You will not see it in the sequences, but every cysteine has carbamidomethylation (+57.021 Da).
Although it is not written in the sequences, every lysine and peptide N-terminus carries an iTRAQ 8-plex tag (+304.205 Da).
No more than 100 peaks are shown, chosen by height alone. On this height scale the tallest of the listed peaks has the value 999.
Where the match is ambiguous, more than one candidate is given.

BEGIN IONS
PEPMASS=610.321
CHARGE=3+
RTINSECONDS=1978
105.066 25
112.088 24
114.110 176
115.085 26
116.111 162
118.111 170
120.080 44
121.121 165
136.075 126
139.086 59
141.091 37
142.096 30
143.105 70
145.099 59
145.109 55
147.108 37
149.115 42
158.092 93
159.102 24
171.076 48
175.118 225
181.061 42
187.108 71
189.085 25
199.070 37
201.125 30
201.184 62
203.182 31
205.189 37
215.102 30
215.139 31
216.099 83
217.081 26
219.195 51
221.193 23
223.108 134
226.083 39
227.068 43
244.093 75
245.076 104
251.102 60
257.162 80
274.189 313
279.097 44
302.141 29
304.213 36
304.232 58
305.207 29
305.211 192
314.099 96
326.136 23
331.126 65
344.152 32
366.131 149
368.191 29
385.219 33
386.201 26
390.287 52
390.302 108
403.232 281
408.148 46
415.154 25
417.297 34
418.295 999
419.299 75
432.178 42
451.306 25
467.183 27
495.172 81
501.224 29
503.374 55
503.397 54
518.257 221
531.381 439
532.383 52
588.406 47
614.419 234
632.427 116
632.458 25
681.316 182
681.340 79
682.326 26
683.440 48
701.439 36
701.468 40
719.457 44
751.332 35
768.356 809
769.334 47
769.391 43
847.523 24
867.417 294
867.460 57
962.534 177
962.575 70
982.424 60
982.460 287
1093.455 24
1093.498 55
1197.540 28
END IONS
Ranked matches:
#1 LLTSQDVSYDEVR: confident
Modifications: only the fixed ones
Explained intensity: 78%
Backbone bonds with an ion: 12 of 12
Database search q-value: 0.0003
Protein match: Spectrin beta chain (SPTB, A0ABI8ABE0)
Protein positions: 1294-1306
Measured neutral mass: 1827.941 Da
Ions assigned:
imm. R-NH3 112.088
reporter ion 114.110
reporter ion 116.111
reporter ion 118.111
reporter ion 121.121
imm. Y 136.075
y1-NH3+ 158.092
int(TS-H2O) 171.076
y1+ 175.118
int(VS) 187.108
int(TS) 189.085
int(DV) 215.102
int(LT) 215.139
int(SQ) 216.099
int(DE-CO) 217.081
int(SY-CO) 223.108
int(DE-H2O) 227.068
int(QD) 244.093
int(DE) 245.076
int(SY) 251.102
y2-NH3+ 257.162
y2+ 274.189
int(YD) 279.097
tag ion 305.211
int(SQD) 331.126
int(SYD) 366.131
y3-H2O+ 385.219
y3-NH3+ 386.201
a1+ 390.302
y3+ 403.232
b1+ 418.295
b1+ isotope 419.299
int(SYDE) 495.172
y4-NH3+ 501.224
y4+ 518.257
b2+ 531.381
b2+ isotope 532.383
b3-H2O+ 614.419
b3+ 632.427
y5+ 681.316
b4-H2O+ 701.439
b4+ 719.457
y6-NH3+ 751.332
y6+ 768.356
b5+ 847.523
y7+ 867.417
b6+ 962.534
y8+ 982.460
y9-NH3+ 1093.498
y10+ 1197.540

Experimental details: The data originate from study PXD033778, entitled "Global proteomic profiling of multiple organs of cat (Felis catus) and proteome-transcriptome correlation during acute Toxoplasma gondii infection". The material is from Felis catus. The sample: time: 7 days post-infection. Cleaved with trypsin. Tandem mass spectra were obtained on TripleTOF 5600.